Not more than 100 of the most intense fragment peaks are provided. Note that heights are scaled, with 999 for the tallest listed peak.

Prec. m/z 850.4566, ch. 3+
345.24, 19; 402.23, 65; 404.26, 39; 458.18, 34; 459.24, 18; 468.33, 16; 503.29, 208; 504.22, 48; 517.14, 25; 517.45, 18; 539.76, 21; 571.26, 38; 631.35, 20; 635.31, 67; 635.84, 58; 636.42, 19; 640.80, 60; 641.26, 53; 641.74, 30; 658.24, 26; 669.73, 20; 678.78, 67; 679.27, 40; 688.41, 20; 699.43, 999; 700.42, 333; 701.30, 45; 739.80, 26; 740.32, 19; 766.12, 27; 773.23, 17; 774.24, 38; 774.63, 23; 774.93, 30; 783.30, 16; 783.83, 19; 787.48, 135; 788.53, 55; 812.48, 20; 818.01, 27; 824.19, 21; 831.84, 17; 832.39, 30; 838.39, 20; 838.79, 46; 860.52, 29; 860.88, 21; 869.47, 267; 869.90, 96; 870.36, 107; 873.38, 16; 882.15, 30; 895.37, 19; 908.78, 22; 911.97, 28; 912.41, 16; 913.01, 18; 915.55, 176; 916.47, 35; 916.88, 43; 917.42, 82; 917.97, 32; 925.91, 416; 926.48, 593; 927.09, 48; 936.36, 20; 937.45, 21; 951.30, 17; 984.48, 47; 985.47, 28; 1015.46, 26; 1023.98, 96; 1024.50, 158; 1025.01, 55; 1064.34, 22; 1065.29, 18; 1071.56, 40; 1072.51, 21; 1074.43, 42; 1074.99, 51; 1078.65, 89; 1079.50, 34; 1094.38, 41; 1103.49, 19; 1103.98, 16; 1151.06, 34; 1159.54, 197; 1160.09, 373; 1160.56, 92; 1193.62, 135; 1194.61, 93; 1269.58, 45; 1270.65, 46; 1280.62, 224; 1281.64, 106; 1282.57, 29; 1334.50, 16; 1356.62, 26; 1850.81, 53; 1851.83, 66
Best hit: [TMTpro]-VINGVQYDSPTSDGLPVTGIGR (0.99)
Modifications: a TMTpro tag on the N-terminus
Elemental formula: C105[13C]7H182N28[15N]2O37
Precursor mass error: +0.9 ppm
Matched intensity: 65%
Backbone bonds with an ion: 17 of 21
From protein: Neutral metalloproteinase (KY5_5586c, A0A291QGJ2)
Residues: 476-497
Precursor neutral mass: 2548.348 Da
Order taken from the database: I2-N3, P10-T11, P16-V17, G21-R22
Assigned peaks: 345.24 [y3], 402.23 [y4], 404.26 [b1], 503.29 [y5], 504.22 [y5 isotope], 631.35 [b3], 635.31 [y13++], 678.78 [y14++], 688.41 [b4], 699.43 [y7], 700.42 [y7 isotope], 787.48 [b5], 788.53 [b5 isotope], 812.48 [y8], 818.01 [y16++], 860.52 [b14-H2O++], 869.47 [y9], 869.90 [b14++], 882.15 [y17++], 915.55 [b6], 916.47 [b6 isotope], 917.42 [b15-H2O++ or b15-NH3++], 925.91 [b15++], 984.48 [y10], 985.47 [y10 isotope], 1024.50 [b17++], 1071.56 [y11], 1072.51 [y11 isotope], 1078.65 [b7], 1079.50 [b7 isotope], 1160.09 [b20++], 1193.62 [b8], 1194.61 [b8 isotope], 1269.58 [y13], 1270.65 [y13 isotope], 1280.62 [b9], 1281.64 [b9 isotope], 1356.62 [y14], 1850.81 [b15], 1851.83 [b15 isotope]

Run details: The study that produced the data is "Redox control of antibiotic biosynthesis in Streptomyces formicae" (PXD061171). Taxon: Streptomyces formicae. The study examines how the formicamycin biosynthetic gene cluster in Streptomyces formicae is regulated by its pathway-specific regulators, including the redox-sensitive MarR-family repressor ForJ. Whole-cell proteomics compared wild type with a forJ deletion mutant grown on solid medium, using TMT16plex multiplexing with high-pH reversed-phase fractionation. Experimental condition: material: whole-cell biomass; medium: SFM agar; time: 5 days growth. Cleaved with trypsin. Measured on Orbitrap Eclipse (CID). MS2 resolution: low (0.5 m/z tolerance).